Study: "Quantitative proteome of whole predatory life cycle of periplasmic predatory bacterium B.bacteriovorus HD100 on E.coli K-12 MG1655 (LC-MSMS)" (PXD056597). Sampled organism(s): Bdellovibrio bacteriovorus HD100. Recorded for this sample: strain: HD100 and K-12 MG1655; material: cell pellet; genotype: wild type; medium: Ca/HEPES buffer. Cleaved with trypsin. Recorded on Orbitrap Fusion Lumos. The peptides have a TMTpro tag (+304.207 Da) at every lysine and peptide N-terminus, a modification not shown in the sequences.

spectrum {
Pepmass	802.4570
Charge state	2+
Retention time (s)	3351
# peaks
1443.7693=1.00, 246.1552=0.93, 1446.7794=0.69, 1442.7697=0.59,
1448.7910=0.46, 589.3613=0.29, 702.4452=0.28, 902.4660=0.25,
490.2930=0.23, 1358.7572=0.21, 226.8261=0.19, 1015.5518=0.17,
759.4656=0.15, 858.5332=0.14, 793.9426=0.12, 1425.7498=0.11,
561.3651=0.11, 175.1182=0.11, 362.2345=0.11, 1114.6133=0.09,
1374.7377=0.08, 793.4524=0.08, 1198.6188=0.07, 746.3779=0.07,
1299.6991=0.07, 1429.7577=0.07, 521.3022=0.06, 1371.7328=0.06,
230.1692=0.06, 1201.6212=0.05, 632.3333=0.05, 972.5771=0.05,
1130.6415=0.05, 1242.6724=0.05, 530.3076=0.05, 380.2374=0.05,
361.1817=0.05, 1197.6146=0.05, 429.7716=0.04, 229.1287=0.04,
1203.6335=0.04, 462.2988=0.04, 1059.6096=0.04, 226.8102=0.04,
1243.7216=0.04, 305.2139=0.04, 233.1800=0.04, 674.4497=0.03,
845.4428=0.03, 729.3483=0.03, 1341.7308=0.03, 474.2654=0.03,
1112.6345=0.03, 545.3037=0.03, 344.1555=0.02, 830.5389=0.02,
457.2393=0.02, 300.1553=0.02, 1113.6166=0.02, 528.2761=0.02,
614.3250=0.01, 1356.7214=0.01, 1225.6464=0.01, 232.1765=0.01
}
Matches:
- GQVIGVNSAIDAR | very high, 99%
Mods: only the fixed ones
Chemical formula: C62[13C]7H119N19[15N]2O22
Monoisotopic mass: 1602.9014 Da
Precursor error: -1.2 ppm
Share of listed intensity explained: 51%
Bonds covered: 12 of 12
From protein: Probable periplasmic serine endoprotease DegP-like (algY, Q6MJH7)
Location: 231-243
Organism: Bdellovibrio bacteriovorus
Marked peaks: 175.1182 [y1] | 229.1287 [y2-NH3] | 246.1552 [y2] | 300.1553 [internal-AID] | 305.2139 [whole tag] | 344.1555 [y3-NH3] | 361.1817 [y3] | 362.2345 [b1] | 457.2393 [y4-NH3] | 462.2988 [a2] | 474.2654 [y4] | 490.2930 [b2] | 528.2761 [y5-NH3] | 545.3037 [y5] | 561.3651 [a3] | 589.3613 [b3] | 614.3250 [y6-H2O] | 632.3333 [y6] | 674.4497 [a4] | 702.4452 [b4] | 729.3483 [y7-NH3] | 746.3779 [y7] | 759.4656 [b5] | 793.4524 [precursor-H2O++] | 793.9426 [precursor-NH3++] | 830.5389 [a6] | 845.4428 [y8] | 858.5332 [b6] | 902.4660 [y9] | 972.5771 [b7] | 1015.5518 [y10] | 1059.6096 [b8] | 1112.6345 [b9-H2O] | 1113.6166 [b9-NH3] | 1114.6133 [y11] | 1130.6415 [b9] | 1225.6464 [y12-NH3] | 1242.6724 [y12] | 1243.7216 [b10] | 1341.7308 [b11-NH3] | 1358.7572 [b11]